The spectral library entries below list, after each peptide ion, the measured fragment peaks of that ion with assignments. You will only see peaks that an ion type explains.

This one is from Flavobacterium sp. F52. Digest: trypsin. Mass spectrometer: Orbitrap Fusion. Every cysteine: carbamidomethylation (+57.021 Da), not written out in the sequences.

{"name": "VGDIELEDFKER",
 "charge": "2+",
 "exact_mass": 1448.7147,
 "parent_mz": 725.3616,
 "peak_list": [
  {"mz": 272.124, "intensity": 49, "ion": "b3"},
  {"mz": 287.139, "intensity": 4, "ion": "y2-NH3"},
  {"mz": 357.212, "intensity": 32, "ion": "a4"},
  {"mz": 358.160, "intensity": 10, "ion": "int. DIE"},
  {"mz": 385.204, "intensity": 8, "ion": "b4"},
  {"mz": 403.191, "intensity": 4, "ion": "y6-H2O++"},
  {"mz": 415.181, "intensity": 16, "ion": "int. GDIE"},
  {"mz": 432.254, "intensity": 4, "ion": "y3"},
  {"mz": 468.739, "intensity": 11, "ion": "y7++"},
  {"mz": 485.259, "intensity": 4, "ion": "int. IELE"},
  {"mz": 514.250, "intensity": 23, "ion": "b5"},
  {"mz": 533.262, "intensity": 20, "ion": "y8++"},
  {"mz": 579.321, "intensity": 26, "ion": "y4"},
  {"mz": 589.804, "intensity": 48, "ion": "y9++"},
  {"mz": 647.315, "intensity": 20, "ion": "y10++"},
  {"mz": 666.820, "intensity": 3, "ion": "y11-H2O++"},
  {"mz": 675.828, "intensity": 59, "ion": "y11++"},
  {"mz": 694.348, "intensity": 47, "ion": "y5"},
  {"mz": 716.349, "intensity": 19, "ion": "p-H2O++"},
  {"mz": 716.854, "intensity": 25, "ion": "p-NH3++"},
  {"mz": 805.378, "intensity": 5, "ion": "y6-H2O"},
  {"mz": 823.391, "intensity": 100, "ion": "y6"},
  {"mz": 919.446, "intensity": 6, "ion": "y7-NH3"},
  {"mz": 936.475, "intensity": 93, "ion": "y7"},
  {"mz": 1047.501, "intensity": 5, "ion": "y8-H2O"},
  {"mz": 1048.492, "intensity": 5, "ion": "y8-NH3"},
  {"mz": 1065.519, "intensity": 71, "ion": "y8"},
  {"mz": 1293.624, "intensity": 6, "ion": "y10"}
]}
Confidence in the match: 0.99

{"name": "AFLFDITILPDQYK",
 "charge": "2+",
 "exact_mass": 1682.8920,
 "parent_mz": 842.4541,
 "peak_list": [
  {"mz": 332.195, "intensity": 46, "ion": "b3"},
  {"mz": 376.183, "intensity": 9, "ion": "int. LFD"},
  {"mz": 594.290, "intensity": 27, "ion": "b5"},
  {"mz": 650.313, "intensity": 100, "ion": "y5"},
  {"mz": 763.394, "intensity": 35, "ion": "y6"},
  {"mz": 790.409, "intensity": 22, "ion": "b7-H2O"},
  {"mz": 808.420, "intensity": 11, "ion": "b7"},
  {"mz": 876.479, "intensity": 17, "ion": "y7"},
  {"mz": 977.528, "intensity": 33, "ion": "y8"},
  {"mz": 1090.613, "intensity": 18, "ion": "y9"},
  {"mz": 1205.646, "intensity": 11, "ion": "y10"}
]}
Confidence in the match: 0.99